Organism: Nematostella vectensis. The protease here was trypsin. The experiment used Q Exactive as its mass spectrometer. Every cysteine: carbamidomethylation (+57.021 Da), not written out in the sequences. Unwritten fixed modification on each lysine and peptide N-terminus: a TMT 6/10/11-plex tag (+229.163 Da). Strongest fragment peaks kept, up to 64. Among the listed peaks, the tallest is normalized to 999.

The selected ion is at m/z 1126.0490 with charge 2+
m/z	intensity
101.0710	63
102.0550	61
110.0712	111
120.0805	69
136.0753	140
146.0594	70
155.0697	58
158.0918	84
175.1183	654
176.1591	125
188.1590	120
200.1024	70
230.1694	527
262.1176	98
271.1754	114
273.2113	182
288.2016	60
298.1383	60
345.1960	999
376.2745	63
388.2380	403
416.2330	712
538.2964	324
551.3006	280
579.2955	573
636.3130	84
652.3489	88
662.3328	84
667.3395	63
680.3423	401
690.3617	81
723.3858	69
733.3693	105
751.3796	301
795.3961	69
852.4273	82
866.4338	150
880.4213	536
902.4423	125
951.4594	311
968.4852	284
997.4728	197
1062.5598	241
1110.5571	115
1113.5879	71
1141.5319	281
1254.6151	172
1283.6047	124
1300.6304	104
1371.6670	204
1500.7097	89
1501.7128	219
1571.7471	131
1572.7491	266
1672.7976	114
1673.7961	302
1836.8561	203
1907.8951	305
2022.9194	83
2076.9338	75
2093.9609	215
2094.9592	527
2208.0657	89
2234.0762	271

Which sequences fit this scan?
1. DAYTAEAW[+3.9949]IMAQESYLR (prob. 90%)

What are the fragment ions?
101.0710 (Q immonium); 102.0550 (E immonium); 136.0753 (Y immonium); 158.0918 (y1-NH3); 175.1183 (y1); 200.1024 (internal AQ); 230.1694 (tag ion); 262.1176 (internal AW[+3.9949]); 271.1754 (y2-NH3); 288.2016 (y2); 345.1960 (b1); 388.2380 (a2); 416.2330 (b2); 538.2964 (y4); 551.3006 (a3); 579.2955 (b3); 652.3489 (a4); 662.3328 (b4-H2O); 667.3395 (y5); 680.3423 (b4); 723.3858 (a5); 733.3693 (b5-H2O); 751.3796 (b5); 795.3961 (y6); 852.4273 (a6); 866.4338 (y7); 880.4213 (b6); 951.4594 (b7); 997.4728 (y8); 1110.5571 (y9); 1141.5319 (b8); 1254.6151 (b9); 1283.6047 (y10-NH3); 1300.6304 (y10); 1371.6670 (y11); 1500.7097 (y12); 1571.7471 (y13); 1672.7976 (y14)

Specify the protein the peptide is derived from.
Spectrin beta chain (NEMVEDRAFT_v1g165235, A7S1C0), residues 2005 to 2021.

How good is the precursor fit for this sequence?
The mass error is +0.2 ppm, as the calculated m/z is 1126.0488.

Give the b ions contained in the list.
b1, b2, b3, b4, b5, b6, b7, b8 and b9.